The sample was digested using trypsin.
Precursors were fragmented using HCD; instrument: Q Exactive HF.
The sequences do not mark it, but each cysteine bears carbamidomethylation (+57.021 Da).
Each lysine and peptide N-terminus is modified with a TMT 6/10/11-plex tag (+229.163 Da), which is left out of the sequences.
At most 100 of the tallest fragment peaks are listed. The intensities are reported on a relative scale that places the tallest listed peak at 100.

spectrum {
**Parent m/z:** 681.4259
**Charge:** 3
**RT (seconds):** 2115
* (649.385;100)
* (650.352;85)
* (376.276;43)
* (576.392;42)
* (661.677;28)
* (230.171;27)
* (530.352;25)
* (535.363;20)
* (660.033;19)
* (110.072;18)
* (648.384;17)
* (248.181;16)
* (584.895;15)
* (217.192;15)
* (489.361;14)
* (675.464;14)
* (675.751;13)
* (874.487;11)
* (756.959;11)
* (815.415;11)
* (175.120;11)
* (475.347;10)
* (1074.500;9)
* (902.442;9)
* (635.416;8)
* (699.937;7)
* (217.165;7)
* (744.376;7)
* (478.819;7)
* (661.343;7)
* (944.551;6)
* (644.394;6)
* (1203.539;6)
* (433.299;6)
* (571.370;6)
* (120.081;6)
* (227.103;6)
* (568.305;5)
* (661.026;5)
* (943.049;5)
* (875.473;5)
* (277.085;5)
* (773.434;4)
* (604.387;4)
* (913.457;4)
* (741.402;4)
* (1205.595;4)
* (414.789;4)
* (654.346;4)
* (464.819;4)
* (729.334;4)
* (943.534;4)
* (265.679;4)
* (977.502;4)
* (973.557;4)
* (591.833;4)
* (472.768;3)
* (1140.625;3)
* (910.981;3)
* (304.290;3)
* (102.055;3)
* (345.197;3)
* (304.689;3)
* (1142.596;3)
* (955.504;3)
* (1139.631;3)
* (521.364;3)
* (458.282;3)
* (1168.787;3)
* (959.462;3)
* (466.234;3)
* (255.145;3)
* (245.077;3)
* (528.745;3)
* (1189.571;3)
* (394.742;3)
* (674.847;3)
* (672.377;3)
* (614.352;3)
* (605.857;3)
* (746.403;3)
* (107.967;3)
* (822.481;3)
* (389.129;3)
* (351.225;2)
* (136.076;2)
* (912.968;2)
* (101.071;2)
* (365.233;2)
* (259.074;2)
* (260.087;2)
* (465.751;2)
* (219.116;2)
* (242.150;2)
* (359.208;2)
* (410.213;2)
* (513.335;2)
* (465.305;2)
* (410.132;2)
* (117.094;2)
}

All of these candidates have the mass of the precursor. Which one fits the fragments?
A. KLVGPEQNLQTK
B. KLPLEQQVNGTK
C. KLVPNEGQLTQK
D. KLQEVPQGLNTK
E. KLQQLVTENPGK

E, that is, KLQQLVTENPGK. Matched ions (b and y): 1 for A, 2 for B, 1 for C, 2 for D and 16 for E.

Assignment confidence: 99%
Peaks accounted for:
mz,ion
376.28,y1
576.39,b6-NH3++
230.17,cleaved tag
530.35,y3
535.36,b5++
584.90,b6++
675.75,parent-NH3+++
874.49,y6
756.96,b9++
635.42,b7++
699.94,b8++
478.82,b4++
644.39,y4
433.30,y2
773.43,y5
414.79,b3++
265.68,y3++
973.56,y7
102.06,imm E
1168.79,b6
101.07,imm Q